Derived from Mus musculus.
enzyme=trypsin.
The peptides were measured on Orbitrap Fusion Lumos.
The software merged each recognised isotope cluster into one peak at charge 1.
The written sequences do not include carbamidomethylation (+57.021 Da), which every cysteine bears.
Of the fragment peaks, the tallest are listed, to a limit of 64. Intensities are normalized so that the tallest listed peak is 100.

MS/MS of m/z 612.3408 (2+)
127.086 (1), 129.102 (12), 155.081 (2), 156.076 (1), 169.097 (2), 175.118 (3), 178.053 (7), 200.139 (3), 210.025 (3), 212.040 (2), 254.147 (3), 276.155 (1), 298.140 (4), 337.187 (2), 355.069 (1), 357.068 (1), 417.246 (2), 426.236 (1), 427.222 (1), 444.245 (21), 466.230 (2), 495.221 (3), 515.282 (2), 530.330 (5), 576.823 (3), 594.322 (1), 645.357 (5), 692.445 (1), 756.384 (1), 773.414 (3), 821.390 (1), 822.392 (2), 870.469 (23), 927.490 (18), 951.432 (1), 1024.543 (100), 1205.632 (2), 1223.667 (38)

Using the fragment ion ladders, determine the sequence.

The precursor, m/z 612.3408 with charge state 2+, has neutral mass 1222.667 Da.

For the y series, read from the C-terminus and start from water plus a proton (19.018):
y1 175.118: +156.100 = R
y3 417.246: +242.128 = a gap that may be E + L/I, or K + N (this step gives no order)
y4 530.330: +113.084 = L/I
y5 645.357: +115.027 = D
y6 773.414: +128.057 = Q
y7 870.469: +97.055 = P
y8 927.490: +57.021 = G
y9 1024.543: +97.053 = P
Gap from the last y ion to MH+: 199.13 = a gap that may be A + K (this step gives no order)

Putting the steps together: <199.13>PGPQDL<242.128>R. This is not a full sequence. Leu and Ile weigh the same, so both are written L.

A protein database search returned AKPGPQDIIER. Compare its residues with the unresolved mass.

199.13: AK, 199.132 by calculation
242.128: IE, 242.127 by calculation
Peptide mass: 1222.667 Da (calculated).

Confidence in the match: 99%
Interpreted peaks: 1024.543 y9; 1223.667 precursor; 870.469 y7; 927.490 y8; 530.330 y4; 645.357 y5; 576.823 y10++; 200.139 b2; 175.118 y1; 773.414 y6; 495.221 internal PGPQD; 417.246 y3; 155.081 internal PG; 337.187 b4-NH3; 127.086 internal PG-CO; 756.384 y6-NH3; 427.222 y7-NH3++